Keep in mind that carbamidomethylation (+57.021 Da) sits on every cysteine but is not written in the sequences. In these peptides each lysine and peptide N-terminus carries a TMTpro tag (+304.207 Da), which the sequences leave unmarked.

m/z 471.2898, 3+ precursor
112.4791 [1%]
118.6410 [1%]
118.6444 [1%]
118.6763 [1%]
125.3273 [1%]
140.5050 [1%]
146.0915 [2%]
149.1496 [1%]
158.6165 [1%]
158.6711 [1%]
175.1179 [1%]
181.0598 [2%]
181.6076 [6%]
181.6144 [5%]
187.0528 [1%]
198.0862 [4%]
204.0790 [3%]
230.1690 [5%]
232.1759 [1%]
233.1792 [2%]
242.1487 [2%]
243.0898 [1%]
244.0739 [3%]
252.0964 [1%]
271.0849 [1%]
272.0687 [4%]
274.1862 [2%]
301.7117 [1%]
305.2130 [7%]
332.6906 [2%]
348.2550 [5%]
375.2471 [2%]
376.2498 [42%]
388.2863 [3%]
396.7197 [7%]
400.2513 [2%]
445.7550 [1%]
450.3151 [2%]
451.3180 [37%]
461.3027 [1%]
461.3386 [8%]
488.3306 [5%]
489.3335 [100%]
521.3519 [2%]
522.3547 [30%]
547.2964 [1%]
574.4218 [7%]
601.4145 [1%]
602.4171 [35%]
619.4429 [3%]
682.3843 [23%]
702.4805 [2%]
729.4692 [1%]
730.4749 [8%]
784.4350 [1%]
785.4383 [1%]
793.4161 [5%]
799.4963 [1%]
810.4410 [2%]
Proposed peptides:
1. ALIQCAK, 99%
PTMs: only the fixed ones
Elemental formula: C50[13C]14H112N12[15N]4O16S
Theoretical neutral mass: 1410.8514 Da
Share of listed intensity explained: 77%
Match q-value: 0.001
Order taken from the database: none
Matched peaks:
451.32 → y(1)
522.35 → y(2)
682.38 → y(3)
810.44 → y(4)
376.25 → b(1)
489.33 → b(2)
602.42 → b(3)
730.47 → b(4)
793.42 → y(4)-NH3
348.26 → a(1)
461.34 → a(2)
574.42 → a(3)
702.48 → a(4)
242.15 → internal IQ
305.21 → whole tag

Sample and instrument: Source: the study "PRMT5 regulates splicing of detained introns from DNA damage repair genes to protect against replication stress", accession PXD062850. Sample source (organism): Homo sapiens. Conditions of this sample: material: Merkel cell carcinoma cells. The proteins were cleaved with trypsin. Spectra from Orbitrap Eclipse, fragmentation method HCD.